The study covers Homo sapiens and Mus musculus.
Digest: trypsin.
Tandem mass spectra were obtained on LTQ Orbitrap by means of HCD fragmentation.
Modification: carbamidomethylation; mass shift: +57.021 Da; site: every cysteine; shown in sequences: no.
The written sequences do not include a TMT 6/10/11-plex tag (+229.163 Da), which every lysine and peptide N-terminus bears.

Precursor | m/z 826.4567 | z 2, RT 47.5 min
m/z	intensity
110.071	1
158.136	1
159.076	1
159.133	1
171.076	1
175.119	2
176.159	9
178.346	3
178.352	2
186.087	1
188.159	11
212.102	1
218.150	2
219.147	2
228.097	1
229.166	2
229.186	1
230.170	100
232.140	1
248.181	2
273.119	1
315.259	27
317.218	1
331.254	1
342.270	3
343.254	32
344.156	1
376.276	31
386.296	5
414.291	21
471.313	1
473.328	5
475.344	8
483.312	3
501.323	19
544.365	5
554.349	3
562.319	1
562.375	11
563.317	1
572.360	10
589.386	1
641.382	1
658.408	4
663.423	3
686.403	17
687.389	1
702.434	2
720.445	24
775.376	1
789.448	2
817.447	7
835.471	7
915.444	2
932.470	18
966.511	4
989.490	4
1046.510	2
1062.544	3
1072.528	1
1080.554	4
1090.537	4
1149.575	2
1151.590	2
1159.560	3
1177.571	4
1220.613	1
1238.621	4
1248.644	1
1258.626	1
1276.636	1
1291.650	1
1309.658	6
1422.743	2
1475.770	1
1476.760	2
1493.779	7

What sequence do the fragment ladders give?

With a charge of 2+, the precursor at m/z 826.4567 amounts to 1650.899 Da as a neutral molecule.

Beginning at water plus a proton (19.018), read the y ions from the C-terminus:
y1 376.276: +357.258 = K(+229.16)
y2 475.344: +99.068 = V
y3 562.375: +87.031 = S
y4 663.423: +101.048 = T
y5 720.445: +57.022 = G
y6 835.471: +115.026 = D
y7 966.511: +131.040 = M
y8 1080.554: +114.043 = N
y9 1151.590: +71.036 = A
y10 1238.621: +87.031 = S
y11 1309.658: +71.037 = A
Remaining mass between the last y ion and MH+: 342.25 = L/I with the terminal +229.16

The b-ion series, read from the N-terminus, with a start of 1.007 (one proton):
b1 343.254: +342.247 = L/I with the terminal +229.16
b2 414.291: +71.037 = A
b3 501.323: +87.032 = S
b4 572.360: +71.037 = A
b5 686.403: +114.043 = N
b6 817.447: +131.044 = M
b7 932.470: +115.023 = D
b8 989.490: +57.020 = G
b9 1090.537: +101.047 = T
b10 1177.571: +87.034 = S
b11 1276.636: +99.065 = V
Spacing between the final b ion and MH+ minus water: 357.26 = K(+229.16)

Peptide: IASANMDGTSVK | calculated mass: 1650.902 Da. Note that the steps do not separate L from I.

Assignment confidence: 99%
Fragment annotation: 159.076 internal AS, 186.087 internal AN, 230.170 intact tag, 273.119 internal SAN, 315.259 a1, 343.254 b1, 344.156 internal ASAN, 376.276 y1, 386.296 a2, 414.291 b2, 473.328 a3, 475.344 y2, 483.312 b3-H2O, 501.323 b3, 544.365 y3-H2O, 554.349 b4-H2O, 562.375 y3, 572.360 b4, 658.408 a5, 663.423 y4, 686.403 b5, 702.434 y5-H2O, 720.445 y5, 789.448 a6, 817.447 b6, 835.471 y6, 915.444 b7-NH3, 932.470 b7, 966.511 y7, 989.490 b8, 1062.544 y8-H2O, 1072.528 b9-H2O, 1080.554 y8, 1090.537 b9, 1149.575 a10, 1151.590 y9, 1159.560 b10-H2O, 1177.571 b10, 1220.613 y10-H2O, 1238.621 y10, 1248.644 a11, 1258.626 b11-H2O, 1276.636 b11, 1291.650 y11-H2O, 1309.658 y11